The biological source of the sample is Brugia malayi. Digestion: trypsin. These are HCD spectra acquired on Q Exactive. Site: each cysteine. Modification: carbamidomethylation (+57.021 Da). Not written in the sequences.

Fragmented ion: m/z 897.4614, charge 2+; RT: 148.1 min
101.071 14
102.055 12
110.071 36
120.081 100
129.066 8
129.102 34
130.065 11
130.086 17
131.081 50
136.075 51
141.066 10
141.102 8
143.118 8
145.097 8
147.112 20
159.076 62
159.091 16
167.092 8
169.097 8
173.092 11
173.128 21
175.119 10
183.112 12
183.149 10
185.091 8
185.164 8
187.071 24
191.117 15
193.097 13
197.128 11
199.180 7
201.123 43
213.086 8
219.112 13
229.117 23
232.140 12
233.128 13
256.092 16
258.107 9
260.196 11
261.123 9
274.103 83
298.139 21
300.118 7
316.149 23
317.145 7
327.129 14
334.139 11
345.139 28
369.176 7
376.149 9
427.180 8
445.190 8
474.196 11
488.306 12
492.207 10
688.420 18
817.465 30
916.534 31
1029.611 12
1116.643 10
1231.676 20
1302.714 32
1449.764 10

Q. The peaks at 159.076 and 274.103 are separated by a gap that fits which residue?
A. The spacing of 115.027 matches aspartate (D), whose residue mass is 115.027.

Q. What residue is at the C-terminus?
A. K = lysine.

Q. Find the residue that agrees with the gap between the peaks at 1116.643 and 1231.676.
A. Subtraction gives 115.033, which matches the residue mass of aspartate (D) (115.027).

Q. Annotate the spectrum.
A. 147.112 (y1 +K), 260.196 (y2 +L), 488.306 (y4 +DI), 688.420 (y6 +SL), 817.465 (y7 +E), 916.534 (y8 +V), 1029.611 (y9 +L), 1116.643 (y10 +S), 1231.676 (y11 +D), 1302.714 (y12 +A), 159.076 (b2 +SA), 274.103 (b3 +D), 345.139 (b4 +A), 492.207 (b5 +F), 129.102 (y1-18), 130.086 (y1-17), 141.066 (b2-18), 256.092 (b3-18), 327.129 (b4-18), 474.196 (b5-18), 131.081 (a2), 317.145 (a4), 173.128 (int SL-28), 183.112 (int SL-18), 187.071 (int AD), 191.117 (int AF-28), 201.123 (int SL), 219.112 (int AF), 229.117 (int VE), 258.107 (int ADA), 298.139 (int DSL-18), 316.149 (int DSL), 334.139 (int DAF), 445.190 (int ESLD), 102.055 (imm. E), 120.081 (imm. F)

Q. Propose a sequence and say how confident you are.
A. {"SADAFADSLVESLDILK": "near certain, 99%"}

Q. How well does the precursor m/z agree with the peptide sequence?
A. The theoretical m/z is 897.4620, which gives an error of -0.7 ppm.

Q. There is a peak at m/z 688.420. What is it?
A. The signal at m/z 688.420 corresponds to y6, namely the last 6 residues (SLDILK), charge 1+.

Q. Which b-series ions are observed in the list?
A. b2, b3, b4 and b5.